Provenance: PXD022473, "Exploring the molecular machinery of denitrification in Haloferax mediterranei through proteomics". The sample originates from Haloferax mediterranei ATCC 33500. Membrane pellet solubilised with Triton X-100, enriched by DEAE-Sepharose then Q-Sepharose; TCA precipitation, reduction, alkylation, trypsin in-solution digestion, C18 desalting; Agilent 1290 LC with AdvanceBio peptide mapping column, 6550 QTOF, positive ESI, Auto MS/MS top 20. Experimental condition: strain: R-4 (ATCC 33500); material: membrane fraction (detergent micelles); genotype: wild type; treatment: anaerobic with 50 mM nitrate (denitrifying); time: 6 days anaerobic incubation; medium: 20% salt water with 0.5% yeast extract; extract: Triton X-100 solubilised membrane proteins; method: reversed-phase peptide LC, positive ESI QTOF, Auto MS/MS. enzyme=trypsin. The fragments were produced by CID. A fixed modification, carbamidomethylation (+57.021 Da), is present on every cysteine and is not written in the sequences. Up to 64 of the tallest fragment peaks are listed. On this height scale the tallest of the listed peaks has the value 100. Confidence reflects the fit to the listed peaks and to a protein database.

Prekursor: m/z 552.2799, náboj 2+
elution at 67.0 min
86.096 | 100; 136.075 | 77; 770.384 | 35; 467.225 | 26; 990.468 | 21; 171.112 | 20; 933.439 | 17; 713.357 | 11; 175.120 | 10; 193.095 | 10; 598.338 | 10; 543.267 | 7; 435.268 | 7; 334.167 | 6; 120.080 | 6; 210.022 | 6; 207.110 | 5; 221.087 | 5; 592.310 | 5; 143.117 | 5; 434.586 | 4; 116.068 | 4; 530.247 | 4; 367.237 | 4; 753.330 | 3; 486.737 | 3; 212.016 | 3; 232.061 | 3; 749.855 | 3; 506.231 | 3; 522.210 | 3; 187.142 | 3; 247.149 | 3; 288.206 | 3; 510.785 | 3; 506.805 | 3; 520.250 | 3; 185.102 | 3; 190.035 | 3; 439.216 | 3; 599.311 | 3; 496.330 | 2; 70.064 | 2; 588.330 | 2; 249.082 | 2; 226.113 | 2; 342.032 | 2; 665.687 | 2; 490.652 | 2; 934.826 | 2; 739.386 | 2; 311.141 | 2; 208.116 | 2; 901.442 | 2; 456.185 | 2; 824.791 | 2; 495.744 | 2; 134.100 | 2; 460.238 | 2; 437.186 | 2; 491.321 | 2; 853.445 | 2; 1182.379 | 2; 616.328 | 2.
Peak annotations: 175.120 [y1 +R] | 288.206 [y2 +I] | 435.268 [y3 +F] | 598.338 [y4 +Y] | 713.357 [y5 +D] | 770.384 [y6 +G] | 933.439 [y7 +Y] | 467.225 [y7++] | 990.468 [y8 +G] | 495.744 [y8++] | 171.112 [b2 +LG] | 506.231 [b5 +YGD] | 486.737 [y8-H2O++] | 143.117 [a2] | 543.267 [parent-H2O++] | 311.141 [YF internal] | 86.096 [imm L/I] | 120.080 [imm F] | 136.075 [imm Y]
Likeliest peptide: LGYGDYFIR
Posterior probability: 99%
Alternative assignments: n/a
Modified residues: none
Formula: C53H74N12O14
Precursor error: +0.5 ppm
Observed mass: 1102.545 Da
Residues whose order the peaks leave open: none